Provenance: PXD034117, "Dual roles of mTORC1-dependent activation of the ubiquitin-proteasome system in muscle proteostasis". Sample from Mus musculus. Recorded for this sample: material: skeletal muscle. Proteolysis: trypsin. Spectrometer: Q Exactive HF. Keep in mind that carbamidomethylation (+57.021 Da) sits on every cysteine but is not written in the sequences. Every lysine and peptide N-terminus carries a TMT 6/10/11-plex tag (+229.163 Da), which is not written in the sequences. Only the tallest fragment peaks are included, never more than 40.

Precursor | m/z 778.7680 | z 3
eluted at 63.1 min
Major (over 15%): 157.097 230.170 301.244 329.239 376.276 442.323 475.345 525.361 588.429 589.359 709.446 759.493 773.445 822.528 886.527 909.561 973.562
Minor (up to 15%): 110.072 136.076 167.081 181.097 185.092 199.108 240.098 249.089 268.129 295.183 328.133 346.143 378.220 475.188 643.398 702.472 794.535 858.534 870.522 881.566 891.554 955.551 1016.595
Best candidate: VLM[+15.9949]PSLSPTM[+15.9949]EQGNIVK
P(correct): 99%
Theoretical neutral mass: 2333.2740 Da
Mass error: +3.5 ppm
Matched intensity: 91%
Backbone bonds with an ion: 12 of 16
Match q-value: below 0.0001
From protein: Pyruvate dehydrogenase protein X component, mitochondrial (Pdhx, Q8BKZ9)
Observed mass: 2333.282 Da
Residues whose order the peaks leave open: P4-S5, P8-M10, E11-Q12
Identified fragments: y1 = 376.276 | y2 = 475.345 | y3 = 588.429 | y4 = 702.472 | y5 = 759.493 | y7 = 1016.595 | b1 = 329.239 | b2 = 442.323 | b3 = 589.359 | b5 = 773.445 | b6 = 886.527 | b7 = 973.562 | y6-NH3 = 870.522 | b3-CH4SO = 525.361 | b5-CH4SO = 709.446 | b6-CH4SO = 822.528 | b7-CH4SO = 909.561 | b7-H2O = 955.551 | a1 = 301.244 | a6 = 858.534 | int(PS-CO) = 157.097 | int(PS-H2O) = 167.081 | int(PT-H2O) = 181.097 | int(PS) = 185.092 | int(PT) = 199.108 | int(TM[+15.9949]) = 249.089 | int(PTM[+15.9949]-H2O) = 328.133 | int(PTM[+15.9949]) = 346.143 | int(PTM[+15.9949]E) = 475.188 | whole tag = 230.170